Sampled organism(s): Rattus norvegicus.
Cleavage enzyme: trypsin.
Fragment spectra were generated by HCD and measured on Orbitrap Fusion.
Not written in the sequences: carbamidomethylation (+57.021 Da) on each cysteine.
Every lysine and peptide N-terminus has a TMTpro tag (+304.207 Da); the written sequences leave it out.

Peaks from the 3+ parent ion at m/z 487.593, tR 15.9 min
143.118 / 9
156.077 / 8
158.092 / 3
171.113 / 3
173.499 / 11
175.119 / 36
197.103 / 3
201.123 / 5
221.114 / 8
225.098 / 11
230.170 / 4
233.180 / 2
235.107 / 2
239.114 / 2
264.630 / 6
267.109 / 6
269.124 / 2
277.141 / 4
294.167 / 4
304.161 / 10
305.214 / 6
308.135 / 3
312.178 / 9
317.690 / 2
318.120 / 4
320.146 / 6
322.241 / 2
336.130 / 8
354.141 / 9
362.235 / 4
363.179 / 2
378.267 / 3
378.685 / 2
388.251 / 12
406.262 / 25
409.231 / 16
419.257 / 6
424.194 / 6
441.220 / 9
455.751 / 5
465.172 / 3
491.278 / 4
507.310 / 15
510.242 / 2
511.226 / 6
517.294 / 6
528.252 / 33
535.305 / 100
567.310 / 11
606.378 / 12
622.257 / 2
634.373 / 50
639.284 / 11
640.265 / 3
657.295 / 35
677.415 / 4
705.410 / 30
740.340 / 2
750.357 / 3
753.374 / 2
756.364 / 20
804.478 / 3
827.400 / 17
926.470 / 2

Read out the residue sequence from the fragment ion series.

With a charge of 3+, the precursor at m/z 487.593 amounts to 1459.757 Da as a neutral molecule.

y fragments, read from the C-terminus, starting with one water and one proton (19.018):
y1 175.119: +156.101 = R
y2 304.161: +129.042 = E
y3 441.220: +137.059 = H
y4 528.252: +87.032 = S
y5 657.295: +129.043 = E
y6 756.364: +99.069 = V
y7 827.400: +71.036 = A
y8 926.470: +99.070 = V
The whole peptide (MH+) lies 534.29 above the last y ion, matching perhaps E + T, after taking off the terminal +304.21 (order unknown)

The b-ion series, read from the N-terminus, with a start of 1.007 (one proton):
b1 406.262: +405.255 = T with the terminal +304.21
b2 535.305: +129.043 = E
b3 634.373: +99.068 = V
b4 705.410: +71.037 = A
b5 804.478: +99.068 = V

The assignment is TEVAVESHER, and calculation gives its mass as 1459.759 Da.

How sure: firm
Annotation:
m/z 143.118: int. VA-CO
m/z 158.092: y1-NH3
m/z 171.113: int. VA
m/z 175.119: y1
m/z 197.103: int. SH-CO
m/z 221.114: y3++
m/z 225.098: int. SH
m/z 239.114: int. HE-CO
m/z 264.630: y4++
m/z 267.109: int. HE
m/z 304.161: y2
m/z 305.214: tag ion
m/z 320.146: y5-H2O++
m/z 336.130: int. ESH-H2O
m/z 354.141: int. ESH
m/z 378.267: a1
m/z 378.685: y6++
m/z 406.262: b1
m/z 424.194: y3-NH3
m/z 441.220: y3
m/z 507.310: a2
m/z 510.242: y4-H2O
m/z 511.226: y4-NH3
m/z 517.294: b2-H2O
m/z 528.252: y4
m/z 535.305: b2
m/z 606.378: a3
m/z 634.373: b3
m/z 639.284: y5-H2O
m/z 640.265: y5-NH3
m/z 657.295: y5
m/z 677.415: a4
m/z 705.410: b4
m/z 756.364: y6
m/z 804.478: b5
m/z 827.400: y7
m/z 926.470: y8